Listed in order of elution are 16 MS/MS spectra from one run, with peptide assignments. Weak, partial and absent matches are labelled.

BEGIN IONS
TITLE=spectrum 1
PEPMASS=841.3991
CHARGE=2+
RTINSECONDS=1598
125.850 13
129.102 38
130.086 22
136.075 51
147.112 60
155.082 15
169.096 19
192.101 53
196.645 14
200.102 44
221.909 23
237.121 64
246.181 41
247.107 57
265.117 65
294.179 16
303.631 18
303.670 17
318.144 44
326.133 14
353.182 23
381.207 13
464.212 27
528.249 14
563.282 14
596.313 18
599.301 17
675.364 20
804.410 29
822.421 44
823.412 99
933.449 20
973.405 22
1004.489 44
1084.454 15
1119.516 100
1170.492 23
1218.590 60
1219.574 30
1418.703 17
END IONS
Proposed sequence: YTAQVDAEEK[Carbamidomethyl]EDVK [0.70]
Observed mass: 1680.784 Da
Assignments: 129.102 y1-H2O, 130.086 y1-NH3, 136.075 Y immonium, 147.112 y1, 200.102 int. AQ, 237.121 a2, 246.181 y2, 247.107 b2-H2O, 265.117 b2, 318.144 b3-H2O, 464.212 b4, 563.282 b5, 675.364 y5, 804.410 y6, 933.449 y7, 1004.489 y8, 1119.516 y9, 1218.590 y10

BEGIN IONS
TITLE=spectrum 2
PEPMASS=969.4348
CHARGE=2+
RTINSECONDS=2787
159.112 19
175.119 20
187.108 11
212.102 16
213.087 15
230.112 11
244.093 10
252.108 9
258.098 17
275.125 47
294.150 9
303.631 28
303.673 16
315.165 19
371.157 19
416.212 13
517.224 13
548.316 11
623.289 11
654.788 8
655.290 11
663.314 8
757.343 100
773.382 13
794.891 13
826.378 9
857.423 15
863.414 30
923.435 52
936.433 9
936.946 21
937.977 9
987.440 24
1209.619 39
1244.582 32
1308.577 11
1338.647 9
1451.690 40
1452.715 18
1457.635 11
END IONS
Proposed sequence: SVQTPDPSHPYGFSNM[Oxidation]R isolated at M+2 [0.65]
Observed mass: 1936.855 Da (M+2 peak)
Assignments: 159.112 a2, 175.119 y1, 187.108 b2, 315.165 b3, 416.212 b4, 654.788 y11++, 655.290 y11++ 13C, 826.378 y7-CH4SO, 923.435 y8-CH4SO, 936.433 parent-CH4SO++, 987.440 y8, 1244.582 y11-CH4SO, 1308.577 y11

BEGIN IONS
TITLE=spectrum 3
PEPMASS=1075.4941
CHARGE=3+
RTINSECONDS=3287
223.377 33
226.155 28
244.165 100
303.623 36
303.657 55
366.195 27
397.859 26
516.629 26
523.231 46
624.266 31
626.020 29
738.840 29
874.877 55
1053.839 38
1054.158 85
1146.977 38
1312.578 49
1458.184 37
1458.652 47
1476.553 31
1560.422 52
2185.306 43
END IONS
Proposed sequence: RTREEEEDSTIEASDQVSDDTVEM[Oxidation]PLPK isolated at M+2 [0.60]
Observed mass: 3223.460 Da (M+2 peak)
Assignments: 226.155 y2-H2O, 244.165 y2, 523.231 b8++, 874.877 b15++, 1146.977 b20++, 1458.652 b12-NH3

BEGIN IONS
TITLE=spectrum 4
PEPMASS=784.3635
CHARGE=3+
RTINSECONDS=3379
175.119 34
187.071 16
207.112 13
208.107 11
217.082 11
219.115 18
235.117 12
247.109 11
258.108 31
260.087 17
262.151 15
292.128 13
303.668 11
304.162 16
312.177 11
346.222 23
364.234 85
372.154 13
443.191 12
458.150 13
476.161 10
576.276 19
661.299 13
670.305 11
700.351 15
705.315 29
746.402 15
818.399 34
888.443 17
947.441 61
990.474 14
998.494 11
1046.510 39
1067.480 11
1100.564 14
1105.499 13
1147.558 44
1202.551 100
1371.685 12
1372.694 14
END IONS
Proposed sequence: SGDSEVYQLGDVSQK[Carboxymethyl]TTWHR [0.35]
Observed mass: 2350.069 Da
Assignments: 175.119 y1, 260.087 b3, 312.177 y2, 458.150 b5-H2O, 476.161 b5, 700.351 y5, 1046.510 y17++

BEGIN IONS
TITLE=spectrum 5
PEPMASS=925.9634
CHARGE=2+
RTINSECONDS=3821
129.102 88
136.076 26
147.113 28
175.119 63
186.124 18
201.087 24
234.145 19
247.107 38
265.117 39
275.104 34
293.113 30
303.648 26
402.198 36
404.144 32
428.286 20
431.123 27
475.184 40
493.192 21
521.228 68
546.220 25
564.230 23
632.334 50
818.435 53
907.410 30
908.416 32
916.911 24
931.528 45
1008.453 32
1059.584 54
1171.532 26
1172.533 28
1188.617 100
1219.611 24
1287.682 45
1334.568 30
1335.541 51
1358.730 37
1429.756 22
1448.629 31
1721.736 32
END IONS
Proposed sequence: EYEAAVEQLK[Carboxymethyl]SEQIR [0.75]
Observed mass: 1849.912 Da
Assignments: 136.076 Y immonium, 175.119 y1, 201.087 int. EA, 265.117 a2, 275.104 b2-H2O, 293.113 b2, 404.144 b3-H2O, 475.184 b4-H2O, 493.192 b4, 546.220 b5-H2O, 564.230 b5, 632.334 y5, 818.435 y6, 931.528 y7, 1059.584 y8, 1188.617 y9, 1287.682 y10, 1358.730 y11, 1429.756 y12

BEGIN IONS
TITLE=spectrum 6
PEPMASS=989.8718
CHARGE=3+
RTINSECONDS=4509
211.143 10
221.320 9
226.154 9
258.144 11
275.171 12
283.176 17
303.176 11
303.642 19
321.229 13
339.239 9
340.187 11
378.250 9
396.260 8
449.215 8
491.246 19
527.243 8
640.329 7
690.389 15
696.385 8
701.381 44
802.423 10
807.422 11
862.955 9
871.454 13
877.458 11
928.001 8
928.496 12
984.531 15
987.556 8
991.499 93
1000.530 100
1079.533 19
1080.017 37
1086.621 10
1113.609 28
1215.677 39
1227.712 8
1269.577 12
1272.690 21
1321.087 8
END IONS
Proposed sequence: KPLPDHVSIVEPK[Carbamidomethyl]DEILPTTPISEQK [0.35]
Observed mass: 2966.594 Da
Assignments: 211.143 int. PL, 226.154 b2, 258.144 y2-NH3, 275.171 y2, 283.176 int. PK[Carbamidomethyl], 321.229 b3-H2O, 339.239 b3, 449.215 int. PDHV, 491.246 y4, 527.243 int. EPK[Carbamidomethyl]D, 640.329 int. PK[Carbamidomethyl]DEI, 701.381 y6, 802.423 y7, 862.955 b15-NH3++, 871.454 b15++, 928.001 b16++, 928.496 b16++ 13C, 984.531 b17++, 987.556 b9, 1000.530 y9, 1086.621 b10, 1113.609 y10, 1215.677 b11

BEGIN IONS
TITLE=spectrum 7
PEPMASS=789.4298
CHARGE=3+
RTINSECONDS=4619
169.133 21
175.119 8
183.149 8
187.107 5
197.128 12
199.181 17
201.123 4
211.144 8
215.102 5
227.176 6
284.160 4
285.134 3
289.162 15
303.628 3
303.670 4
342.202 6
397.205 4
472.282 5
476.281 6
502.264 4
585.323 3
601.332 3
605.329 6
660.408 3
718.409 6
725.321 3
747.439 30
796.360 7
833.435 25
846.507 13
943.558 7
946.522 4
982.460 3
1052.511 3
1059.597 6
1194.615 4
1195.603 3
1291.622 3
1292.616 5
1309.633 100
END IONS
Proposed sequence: no confident match
Observed mass: 2365.268 Da

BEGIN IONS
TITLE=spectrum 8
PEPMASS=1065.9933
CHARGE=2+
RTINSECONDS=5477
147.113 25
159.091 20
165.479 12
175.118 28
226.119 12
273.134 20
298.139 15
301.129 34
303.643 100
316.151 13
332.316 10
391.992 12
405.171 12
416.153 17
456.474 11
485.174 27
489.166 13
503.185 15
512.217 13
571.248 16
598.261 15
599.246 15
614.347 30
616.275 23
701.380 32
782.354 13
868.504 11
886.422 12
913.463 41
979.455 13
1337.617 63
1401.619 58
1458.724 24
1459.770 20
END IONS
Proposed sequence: NWDSLIPDEM[Oxidation]PDSPIQEK isolated at M+1 [0.99]
Protein match: Pericentrin (PCNT, O95613); Observed mass: 2129.972 Da (M+1 peak); Stretches of unproven order: N1-W2, P7-M10, P11-D12, P14-E17
Assignments: 147.113 y1, 159.091 W immonium, 273.134 a2, 298.139 int. DSL-H2O, 301.129 b2, 316.151 int. DSL, 416.153 b3, 485.174 b4-H2O, 489.166 int. PDEM[Oxidation], 503.185 b4, 598.261 b5-H2O, 599.246 b5-NH3, 614.347 y5, 616.275 b5, 701.380 y6, 913.463 y8, 1337.617 y12-CH4SO, 1401.619 y12

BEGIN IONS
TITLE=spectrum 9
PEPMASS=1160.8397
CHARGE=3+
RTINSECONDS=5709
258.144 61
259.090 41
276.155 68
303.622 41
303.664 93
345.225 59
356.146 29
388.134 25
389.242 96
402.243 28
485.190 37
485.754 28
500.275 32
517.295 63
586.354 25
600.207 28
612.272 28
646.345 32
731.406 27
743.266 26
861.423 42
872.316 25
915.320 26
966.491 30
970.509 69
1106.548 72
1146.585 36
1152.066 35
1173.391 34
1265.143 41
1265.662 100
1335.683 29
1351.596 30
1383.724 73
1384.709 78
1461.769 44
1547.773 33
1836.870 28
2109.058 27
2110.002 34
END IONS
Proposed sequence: YDFYIN[Deamidated]VC[Carbamidomethyl]GPVSVSPC[Carbamidomethyl]QPDSGAC[Carbamidomethyl]QVAKSDEK isolated at M+2 [0.35] / YDFYINVC[Carbamidomethyl]GPVSVSPC[Carbamidomethyl]QPDSGAC[Carbamidomethyl]Q[Deamidated]VAKSDEK isolated at M+2 [0.10] / YDFYINVC[Carbamidomethyl]GPVSVSPC[Carbamidomethyl]QPDSGAC[Carbamidomethyl]QVAKSDEK isolated at M+3 [0.10] / YDFYINVC[Carbamidomethyl]GPVSVSPC[Carbamidomethyl]Q[Deamidated]PDSGAC[Carbamidomethyl]QVAKSDEK isolated at M+2 [0.05]
Observed mass: 3479.497 Da (M+2 peak)
Assignments (best match): 258.144 y2-H2O, 276.155 y2, 303.664 y5++

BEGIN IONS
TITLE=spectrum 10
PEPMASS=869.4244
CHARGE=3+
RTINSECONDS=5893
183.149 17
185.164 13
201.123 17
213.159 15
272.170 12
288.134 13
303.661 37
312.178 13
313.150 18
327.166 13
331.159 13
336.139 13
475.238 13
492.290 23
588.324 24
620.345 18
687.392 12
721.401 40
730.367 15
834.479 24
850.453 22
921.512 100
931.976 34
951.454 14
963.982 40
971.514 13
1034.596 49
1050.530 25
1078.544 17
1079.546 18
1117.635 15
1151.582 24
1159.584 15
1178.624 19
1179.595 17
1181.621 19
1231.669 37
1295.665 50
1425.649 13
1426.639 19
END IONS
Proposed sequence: MGFTELPLTGSTFHDQIAM[Oxidation]LSHR isolated at M+1 [0.60]
Observed mass: 2605.251 Da (M+1 peak)
Assignments: 312.178 y2, 336.139 b3, 730.367 y6, 931.976 y17-CH4SO++, 963.982 y17++, 971.514 y8

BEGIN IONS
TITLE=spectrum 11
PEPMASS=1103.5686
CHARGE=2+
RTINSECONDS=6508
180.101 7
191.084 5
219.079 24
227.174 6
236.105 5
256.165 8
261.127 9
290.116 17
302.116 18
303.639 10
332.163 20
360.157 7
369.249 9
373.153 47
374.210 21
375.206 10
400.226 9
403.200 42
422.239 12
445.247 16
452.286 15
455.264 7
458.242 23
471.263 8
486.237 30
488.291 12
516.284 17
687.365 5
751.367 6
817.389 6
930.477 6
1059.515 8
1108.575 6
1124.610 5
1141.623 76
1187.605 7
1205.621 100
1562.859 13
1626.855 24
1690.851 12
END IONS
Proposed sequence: ILMAAPGM[Dioxidation]AIPPFIM[Oxidation]NTLEK [0.20] / ILM[Dioxidation]AAPGMAIPPFIM[Oxidation]NTLEK [0.15]
Observed mass: 2205.123 Da
Assignments (best match): 227.174 b2, 687.365 y6-CH4SO, 751.367 y6, 817.389 b8, 1108.575 y9, 1141.623 y10-CH4SO, 1187.605 y10-H2O, 1205.621 y10

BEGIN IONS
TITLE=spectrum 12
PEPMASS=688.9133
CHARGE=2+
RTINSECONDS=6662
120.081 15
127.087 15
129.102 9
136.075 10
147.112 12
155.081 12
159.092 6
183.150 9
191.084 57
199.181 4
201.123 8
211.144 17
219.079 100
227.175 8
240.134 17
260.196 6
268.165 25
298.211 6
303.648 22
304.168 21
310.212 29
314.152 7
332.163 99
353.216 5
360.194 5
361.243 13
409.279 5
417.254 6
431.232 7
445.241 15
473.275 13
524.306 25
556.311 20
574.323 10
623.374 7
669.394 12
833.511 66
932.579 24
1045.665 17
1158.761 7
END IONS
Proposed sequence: M[Oxidation]ALLVPLVYTIK [0.99]
Error: -2.1 ppm; Protein match: Cytochrome c1, heme protein, mitochondrial (CYC1, P08574); Observed mass: 1375.812 Da; Stretches of unproven order: M1-A2, P6-L7
Assignments: 129.102 y1-H2O, 136.075 Y immonium, 147.112 y1, 155.081 b2-CH4SO, 183.150 int. PL-CO, 191.084 a2, 199.181 int. LL-CO, 211.144 int. PL, 219.079 b2, 227.175 int. LL, 260.196 y2, 268.165 b3-CH4SO, 298.211 int. ALL, 304.168 a3, 310.212 int. LVP, 314.152 b3-H2O, 332.163 b3, 361.243 y3, 409.279 int. VPLV, 473.275 int. PLVY, 524.306 y4, 574.323 int. PLVYT, 623.374 y5, 833.511 y7, 932.579 y8, 1045.665 y9

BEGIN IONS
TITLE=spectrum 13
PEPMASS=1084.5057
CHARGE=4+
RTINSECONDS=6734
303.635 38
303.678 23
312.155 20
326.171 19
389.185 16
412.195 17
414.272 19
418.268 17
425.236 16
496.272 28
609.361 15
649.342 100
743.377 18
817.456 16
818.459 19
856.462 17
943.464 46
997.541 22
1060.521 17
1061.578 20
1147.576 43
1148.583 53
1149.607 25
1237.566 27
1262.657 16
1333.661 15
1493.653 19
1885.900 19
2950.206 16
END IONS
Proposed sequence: LPDVLAPQYPWQSNDMSM[Oxidation]NMLPPNHSSDFLLEPPGHNK isolated at M+2 [0.15] / LPDVLAPQYPWQSNDM[Oxidation]SMNMLPPNHSSDFLLEPPGHNK isolated at M+2 [0.15] / LPDVLAPQYPWQSNDMSMNM[Oxidation]LPPNHSSDFLLEPPGHNK isolated at M+2 [0.10] / LPDVLAPQYPWQSN[Deamidated]DM[Oxidation]SMNMLPPNHSSDFLLEPPGHNK isolated at M+1 [0.10]
Observed mass: 4333.994 Da (M+2 peak)
Assignments (best match): 312.155 int. PDV, 326.171 b3, 389.185 int. PQY, 412.195 int. PWQ, 425.236 b4, 609.361 b6, 649.342 y6, 943.464 y17++, 997.541 b9, 1262.657 b11-H2O

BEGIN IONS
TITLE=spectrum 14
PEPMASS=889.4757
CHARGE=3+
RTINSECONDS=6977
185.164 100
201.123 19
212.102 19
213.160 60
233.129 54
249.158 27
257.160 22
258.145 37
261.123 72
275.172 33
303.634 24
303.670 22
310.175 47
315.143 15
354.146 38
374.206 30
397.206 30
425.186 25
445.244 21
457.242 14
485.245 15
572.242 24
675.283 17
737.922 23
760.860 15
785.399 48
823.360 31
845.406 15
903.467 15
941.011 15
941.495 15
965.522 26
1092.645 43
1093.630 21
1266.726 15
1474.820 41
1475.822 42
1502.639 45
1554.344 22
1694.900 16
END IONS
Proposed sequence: no reliable match
Observed mass: 2665.405 Da

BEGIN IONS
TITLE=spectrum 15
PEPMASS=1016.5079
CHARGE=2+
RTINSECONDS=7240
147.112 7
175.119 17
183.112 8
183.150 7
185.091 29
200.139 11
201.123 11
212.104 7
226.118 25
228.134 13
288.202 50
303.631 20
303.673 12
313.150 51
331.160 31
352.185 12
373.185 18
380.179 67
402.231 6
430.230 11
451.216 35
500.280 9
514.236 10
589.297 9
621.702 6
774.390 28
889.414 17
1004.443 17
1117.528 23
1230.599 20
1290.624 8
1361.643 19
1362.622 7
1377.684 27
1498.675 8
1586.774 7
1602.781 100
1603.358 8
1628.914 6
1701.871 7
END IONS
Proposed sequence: TTQVPQFILDDFIQND[Dehydrated]R [0.85]
Error: -2.4 ppm; Protein match: ATP-dependent RNA helicase A (DHX9, Q08211); Observed mass: 2031.001 Da; Stretches of unproven order: T1-Q3, P5-Q6, F12-I13, Q14-D16
Assignments: 175.119 y1, 185.091 b2-H2O, 200.139 int. QV-CO, 226.118 int. PQ, 228.134 int. QV, 313.150 b3-H2O, 331.160 b3, 373.185 int. PQF, 430.230 b4, 514.236 y4, 774.390 y6, 889.414 y7, 1004.443 y8, 1117.528 y9, 1230.599 y10, 1377.684 y11, 1602.781 y13, 1701.871 y14

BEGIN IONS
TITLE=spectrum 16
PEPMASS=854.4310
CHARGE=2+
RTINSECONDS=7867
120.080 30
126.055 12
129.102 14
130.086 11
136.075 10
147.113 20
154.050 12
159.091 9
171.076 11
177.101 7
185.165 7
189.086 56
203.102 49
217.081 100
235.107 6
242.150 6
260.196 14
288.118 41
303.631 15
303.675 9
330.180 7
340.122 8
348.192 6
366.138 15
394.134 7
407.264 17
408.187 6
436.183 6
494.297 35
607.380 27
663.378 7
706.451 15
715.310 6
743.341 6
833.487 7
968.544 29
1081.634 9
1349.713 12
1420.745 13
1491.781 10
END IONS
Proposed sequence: SEAAN[Ammonia-loss]GNLDFVLSFLK [0.35] / SEAANGN[Ammonia-loss]LDFVLSFLK [0.35]
Observed mass: 1706.847 Da
Assignments (best match): 120.080 F immonium, 129.102 y1-H2O, 130.086 y1-NH3, 147.113 y1, 189.086 a2, 217.081 b2, 235.107 int. SF, 260.196 y2, 288.118 b3, 330.180 int. LSF-H2O, 340.122 int. AN[Ammonia-loss]GN, 348.192 int. LSF, 407.264 y3, 494.297 y4, 607.380 y5, 706.451 y6, 968.544 y8, 1081.634 y9, 1349.713 y12, 1420.745 y13, 1491.781 y14

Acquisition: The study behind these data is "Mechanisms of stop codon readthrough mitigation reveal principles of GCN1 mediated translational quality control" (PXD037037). Species listed for the study: Caenorhabditis elegans and Homo sapiens. enzyme=trypsin. Instrument: Q Exactive HF (fragmentation by HCD).